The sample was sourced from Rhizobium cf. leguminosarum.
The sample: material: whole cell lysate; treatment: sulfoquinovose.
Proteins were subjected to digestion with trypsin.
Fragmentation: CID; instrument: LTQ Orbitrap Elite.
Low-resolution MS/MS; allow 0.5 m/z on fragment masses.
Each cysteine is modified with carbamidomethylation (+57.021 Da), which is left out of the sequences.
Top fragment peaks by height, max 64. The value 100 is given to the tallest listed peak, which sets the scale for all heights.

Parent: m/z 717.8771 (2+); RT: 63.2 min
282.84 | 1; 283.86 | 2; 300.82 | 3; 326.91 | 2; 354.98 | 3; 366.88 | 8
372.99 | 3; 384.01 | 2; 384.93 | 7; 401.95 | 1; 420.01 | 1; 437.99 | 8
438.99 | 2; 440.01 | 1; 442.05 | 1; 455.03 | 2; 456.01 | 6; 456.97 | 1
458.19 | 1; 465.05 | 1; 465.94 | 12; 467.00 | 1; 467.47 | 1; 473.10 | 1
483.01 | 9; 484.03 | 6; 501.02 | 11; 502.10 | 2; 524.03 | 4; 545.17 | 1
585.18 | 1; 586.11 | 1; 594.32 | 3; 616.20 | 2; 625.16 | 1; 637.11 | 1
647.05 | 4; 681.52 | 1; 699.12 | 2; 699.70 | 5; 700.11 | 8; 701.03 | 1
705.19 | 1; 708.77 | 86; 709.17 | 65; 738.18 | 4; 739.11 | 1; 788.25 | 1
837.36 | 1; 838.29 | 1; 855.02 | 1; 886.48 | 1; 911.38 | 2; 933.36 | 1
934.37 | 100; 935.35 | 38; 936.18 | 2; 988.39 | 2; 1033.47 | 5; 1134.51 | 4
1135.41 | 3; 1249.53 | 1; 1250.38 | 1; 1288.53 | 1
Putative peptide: QGDTVPVTLTFEK
Certainty: 99%
Alternatives: none in contention
Modifications: none
Elemental formula: C64H103N15O22
Intensity explained: 61%
Bonds covered: 5 of 12
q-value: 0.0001
Order taken from the database: Q1-D3, P6-V7, T8-L9, T10-K13
Ions assigned:
300.82	b3
384.93	b4-NH3
483.01	b5-H2O
501.02	b5
502.10	b5 13C
524.03	y4
708.77	p-H2O++
738.18	y6
739.11	y6 13C
934.37	y8
935.35	y8 13C
1033.47	y9
1134.51	y10
1135.41	y10 13C